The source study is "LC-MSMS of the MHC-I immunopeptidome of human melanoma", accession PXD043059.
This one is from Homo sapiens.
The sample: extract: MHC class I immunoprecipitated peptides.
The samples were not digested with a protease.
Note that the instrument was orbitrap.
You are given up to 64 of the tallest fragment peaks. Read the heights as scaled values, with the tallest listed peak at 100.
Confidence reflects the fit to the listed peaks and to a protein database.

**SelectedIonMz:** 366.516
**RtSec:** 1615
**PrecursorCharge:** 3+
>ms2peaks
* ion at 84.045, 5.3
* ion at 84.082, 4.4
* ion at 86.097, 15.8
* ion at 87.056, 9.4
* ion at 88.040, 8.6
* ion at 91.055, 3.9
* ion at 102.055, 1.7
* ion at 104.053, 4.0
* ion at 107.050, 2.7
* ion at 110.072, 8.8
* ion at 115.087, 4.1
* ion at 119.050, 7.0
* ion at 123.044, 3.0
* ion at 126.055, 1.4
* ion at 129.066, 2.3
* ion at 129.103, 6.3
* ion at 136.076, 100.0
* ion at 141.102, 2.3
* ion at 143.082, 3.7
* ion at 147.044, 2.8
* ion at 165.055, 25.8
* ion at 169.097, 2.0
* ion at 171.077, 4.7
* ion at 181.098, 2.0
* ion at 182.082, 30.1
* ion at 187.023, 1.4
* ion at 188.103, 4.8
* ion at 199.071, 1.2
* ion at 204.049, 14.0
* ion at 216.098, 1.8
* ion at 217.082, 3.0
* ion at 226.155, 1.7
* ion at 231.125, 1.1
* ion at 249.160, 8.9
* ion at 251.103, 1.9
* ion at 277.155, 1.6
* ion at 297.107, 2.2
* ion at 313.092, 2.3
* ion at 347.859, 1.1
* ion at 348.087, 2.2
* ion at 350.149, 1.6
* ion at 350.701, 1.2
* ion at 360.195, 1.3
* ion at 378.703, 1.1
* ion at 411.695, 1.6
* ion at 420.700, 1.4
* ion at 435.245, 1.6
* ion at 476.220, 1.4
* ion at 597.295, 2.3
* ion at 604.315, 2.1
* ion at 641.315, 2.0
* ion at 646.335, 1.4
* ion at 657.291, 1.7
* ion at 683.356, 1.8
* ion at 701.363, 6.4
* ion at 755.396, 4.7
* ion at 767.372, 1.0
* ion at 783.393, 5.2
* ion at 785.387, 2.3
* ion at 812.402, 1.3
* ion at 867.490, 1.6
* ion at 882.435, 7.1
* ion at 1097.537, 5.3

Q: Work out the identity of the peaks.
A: y1 (182.082), y2 (297.107), y5 (657.291), y6 (785.387), y7 (882.435), b2 (216.098), y6-H2O (767.372), b2-NH3 (199.071), b6-NH3 (683.356), a1 (87.056), a2 (188.103), p (1097.537), internal-TD (217.082), internal-PK (226.155), internal-KMTD (476.220), internal-PKKMTD (701.363), Imm-K-NH3 (84.082), Imm-D (88.040), Imm-M (104.053), Imm-Y (136.076)

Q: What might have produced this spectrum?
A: NTPKKMTDY, almost certain

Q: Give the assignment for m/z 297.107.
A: That peak, m/z 297.107, is y2: the last 2 residues (DY), charge 1+.

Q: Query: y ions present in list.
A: y1, y2, y5, y6 and y7.

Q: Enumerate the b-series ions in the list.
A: b2.

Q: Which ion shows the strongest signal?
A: m/z 136.076 is assigned as Imm-Y, that is, the immonium ion of tyrosine.